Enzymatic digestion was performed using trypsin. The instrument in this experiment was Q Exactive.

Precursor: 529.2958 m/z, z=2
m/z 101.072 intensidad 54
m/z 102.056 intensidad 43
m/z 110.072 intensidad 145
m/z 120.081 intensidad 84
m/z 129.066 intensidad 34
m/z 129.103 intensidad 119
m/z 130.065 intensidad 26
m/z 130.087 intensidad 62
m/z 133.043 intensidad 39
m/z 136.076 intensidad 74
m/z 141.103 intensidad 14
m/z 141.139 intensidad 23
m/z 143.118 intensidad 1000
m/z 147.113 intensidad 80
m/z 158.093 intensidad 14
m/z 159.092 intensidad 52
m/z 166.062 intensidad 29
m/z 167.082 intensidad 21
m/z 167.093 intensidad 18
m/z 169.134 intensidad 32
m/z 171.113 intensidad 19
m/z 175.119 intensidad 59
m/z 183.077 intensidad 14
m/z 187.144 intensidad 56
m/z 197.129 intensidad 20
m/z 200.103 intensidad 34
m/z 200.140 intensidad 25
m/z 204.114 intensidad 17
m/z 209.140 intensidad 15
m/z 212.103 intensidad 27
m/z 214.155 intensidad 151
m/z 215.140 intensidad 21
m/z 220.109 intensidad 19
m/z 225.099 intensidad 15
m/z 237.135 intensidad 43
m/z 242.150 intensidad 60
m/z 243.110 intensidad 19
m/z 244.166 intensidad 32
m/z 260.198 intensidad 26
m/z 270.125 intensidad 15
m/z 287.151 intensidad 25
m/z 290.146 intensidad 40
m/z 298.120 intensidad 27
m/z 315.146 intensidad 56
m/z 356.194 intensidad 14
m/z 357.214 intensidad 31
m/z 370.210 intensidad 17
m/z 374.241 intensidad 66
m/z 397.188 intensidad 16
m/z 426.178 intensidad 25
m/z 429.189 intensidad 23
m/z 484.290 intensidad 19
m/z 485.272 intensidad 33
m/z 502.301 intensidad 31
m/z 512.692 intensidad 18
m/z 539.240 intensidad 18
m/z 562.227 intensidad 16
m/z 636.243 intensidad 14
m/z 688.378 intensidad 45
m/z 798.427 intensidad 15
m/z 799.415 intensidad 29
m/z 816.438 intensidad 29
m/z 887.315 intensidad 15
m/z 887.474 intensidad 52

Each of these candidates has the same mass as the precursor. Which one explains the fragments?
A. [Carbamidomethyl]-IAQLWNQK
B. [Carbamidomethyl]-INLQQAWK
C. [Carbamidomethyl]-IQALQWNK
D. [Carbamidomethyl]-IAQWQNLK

The answer is D, [Carbamidomethyl]-IAQWQNLK.

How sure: 90%
Annotation: a1 143.118, a2 214.155, y1-H2O 129.103, y1 147.113, y3 374.241, y1-NH3 130.087, b2 242.150, internal QW 315.146, immonium Q 101.072, immonium W 159.092, y7 887.474, y5 688.378, internal AQ 200.103, y4-NH3 485.272, y3-NH3 357.214, y4 502.301, y6 816.438, y6-NH3 799.415, y2 260.198, internal QW-CO 287.151, internal WQN 429.189, y4-H2O 484.290, b1 171.113, internal QN 243.110, b3 370.210, internal QNL 356.194